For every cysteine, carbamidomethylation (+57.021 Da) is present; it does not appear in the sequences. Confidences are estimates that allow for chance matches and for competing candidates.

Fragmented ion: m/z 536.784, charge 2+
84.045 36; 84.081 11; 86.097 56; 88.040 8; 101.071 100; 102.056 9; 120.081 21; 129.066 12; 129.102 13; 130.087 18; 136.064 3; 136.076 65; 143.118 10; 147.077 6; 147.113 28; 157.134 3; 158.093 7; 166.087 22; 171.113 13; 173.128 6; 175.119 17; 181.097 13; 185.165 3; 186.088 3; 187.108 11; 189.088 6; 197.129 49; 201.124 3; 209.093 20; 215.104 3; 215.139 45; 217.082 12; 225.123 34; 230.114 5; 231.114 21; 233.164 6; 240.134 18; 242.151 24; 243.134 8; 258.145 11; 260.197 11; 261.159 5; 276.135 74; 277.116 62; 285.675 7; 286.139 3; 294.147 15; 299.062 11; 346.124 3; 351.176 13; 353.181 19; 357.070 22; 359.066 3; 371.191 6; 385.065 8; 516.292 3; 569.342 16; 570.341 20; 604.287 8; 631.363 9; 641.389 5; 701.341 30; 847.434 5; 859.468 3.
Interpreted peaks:
147.113  y1
260.197  y2
631.363  y5
847.434  y7
129.102  y1-H2O
130.087  y1-NH3
209.093  b2-NH3
101.071  a1
346.124  internal SEE
84.045  immonium E-H2O
84.081  immonium K-NH3
86.097  immonium L/I
102.056  immonium E
Candidate sequences:
1. QPSEEEIIK (confidence 75%)
2. GLSLPPACTR picked at isotope +1 (confidence 10%)
3. none of these (confidence 15%)
Measured neutral mass: 1071.553 Da

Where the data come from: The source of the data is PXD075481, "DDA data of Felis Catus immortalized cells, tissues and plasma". The sample comes from Felis catus. Sample conditions: material: brain tissue; health: healthy. The proteins underwent trypsin digestion. Precursors were fragmented using HCD; instrument: Q Exactive HF.